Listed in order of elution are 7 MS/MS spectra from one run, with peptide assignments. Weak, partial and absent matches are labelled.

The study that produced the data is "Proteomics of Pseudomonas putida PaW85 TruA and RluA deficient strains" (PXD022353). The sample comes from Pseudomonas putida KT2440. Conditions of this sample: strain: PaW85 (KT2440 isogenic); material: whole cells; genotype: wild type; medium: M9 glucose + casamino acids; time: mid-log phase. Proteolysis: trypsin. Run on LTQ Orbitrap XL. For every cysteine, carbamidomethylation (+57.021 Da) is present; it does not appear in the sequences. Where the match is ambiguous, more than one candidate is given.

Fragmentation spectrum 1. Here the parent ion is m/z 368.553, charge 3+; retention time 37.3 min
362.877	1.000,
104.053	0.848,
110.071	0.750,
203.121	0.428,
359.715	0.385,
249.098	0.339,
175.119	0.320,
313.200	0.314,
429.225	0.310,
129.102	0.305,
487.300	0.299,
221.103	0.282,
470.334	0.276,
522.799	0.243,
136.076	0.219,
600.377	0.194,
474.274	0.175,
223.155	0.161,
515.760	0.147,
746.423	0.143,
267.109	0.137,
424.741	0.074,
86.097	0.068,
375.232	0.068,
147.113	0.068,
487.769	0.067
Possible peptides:
- RVGPYRVTR | 0.90
PTMs: none; Share of listed intensity explained: 28%; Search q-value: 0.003; Order taken from the database: P4-R6, V7-T8
Peak assignments: Y immonium = 136.076; y1 = 175.119; b3 = 313.200; prec-NH3^3 = 362.877; y3 = 375.232; y7^2 = 424.741; y8^2 = 474.274

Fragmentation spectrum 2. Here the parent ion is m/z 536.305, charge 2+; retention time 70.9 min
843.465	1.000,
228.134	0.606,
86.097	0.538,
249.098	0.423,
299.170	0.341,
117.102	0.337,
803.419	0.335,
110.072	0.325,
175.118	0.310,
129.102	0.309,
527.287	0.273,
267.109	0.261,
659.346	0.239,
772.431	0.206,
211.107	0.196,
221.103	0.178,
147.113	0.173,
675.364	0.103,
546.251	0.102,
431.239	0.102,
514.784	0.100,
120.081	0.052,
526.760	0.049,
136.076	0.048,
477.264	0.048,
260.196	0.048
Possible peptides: unknown

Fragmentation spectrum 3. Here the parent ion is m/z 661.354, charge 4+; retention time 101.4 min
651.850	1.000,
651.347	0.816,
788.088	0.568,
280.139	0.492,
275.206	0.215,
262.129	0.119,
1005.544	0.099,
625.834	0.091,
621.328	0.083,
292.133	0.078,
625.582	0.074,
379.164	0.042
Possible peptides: no confident match

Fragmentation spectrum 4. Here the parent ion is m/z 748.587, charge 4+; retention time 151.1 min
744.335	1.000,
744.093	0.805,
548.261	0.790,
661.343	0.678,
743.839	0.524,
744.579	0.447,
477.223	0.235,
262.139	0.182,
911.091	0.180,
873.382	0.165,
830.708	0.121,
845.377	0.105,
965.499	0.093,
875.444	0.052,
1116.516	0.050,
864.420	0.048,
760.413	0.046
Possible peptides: unidentified

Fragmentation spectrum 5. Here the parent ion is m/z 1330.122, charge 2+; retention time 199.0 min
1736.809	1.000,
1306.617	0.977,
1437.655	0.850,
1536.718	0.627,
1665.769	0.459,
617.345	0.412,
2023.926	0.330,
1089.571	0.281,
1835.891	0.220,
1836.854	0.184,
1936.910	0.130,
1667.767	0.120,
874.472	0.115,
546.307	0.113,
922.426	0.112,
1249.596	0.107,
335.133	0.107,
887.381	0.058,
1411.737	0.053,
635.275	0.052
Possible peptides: no reliable match

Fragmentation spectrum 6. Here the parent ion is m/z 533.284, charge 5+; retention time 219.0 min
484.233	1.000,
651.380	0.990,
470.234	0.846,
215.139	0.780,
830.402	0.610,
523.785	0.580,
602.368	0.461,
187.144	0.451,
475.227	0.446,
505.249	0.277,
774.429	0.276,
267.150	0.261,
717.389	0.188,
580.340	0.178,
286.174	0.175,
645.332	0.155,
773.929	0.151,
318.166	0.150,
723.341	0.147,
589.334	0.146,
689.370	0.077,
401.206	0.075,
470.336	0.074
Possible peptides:
- SGKWTYVFFIDFVGHHRDPLIK | 0.60
Peak assignments: y3^2 = 187.144; y4 = 470.336; y12^2 = 717.389; b6 = 723.341; y13^2 = 773.929; y13^2 M+1 = 774.429

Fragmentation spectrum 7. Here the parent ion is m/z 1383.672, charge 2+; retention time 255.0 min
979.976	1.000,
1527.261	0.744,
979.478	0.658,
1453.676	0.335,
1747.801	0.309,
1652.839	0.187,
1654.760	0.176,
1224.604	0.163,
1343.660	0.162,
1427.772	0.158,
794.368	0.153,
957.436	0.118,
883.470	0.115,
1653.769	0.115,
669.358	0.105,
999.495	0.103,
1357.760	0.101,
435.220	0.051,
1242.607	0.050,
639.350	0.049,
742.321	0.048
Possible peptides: no confident match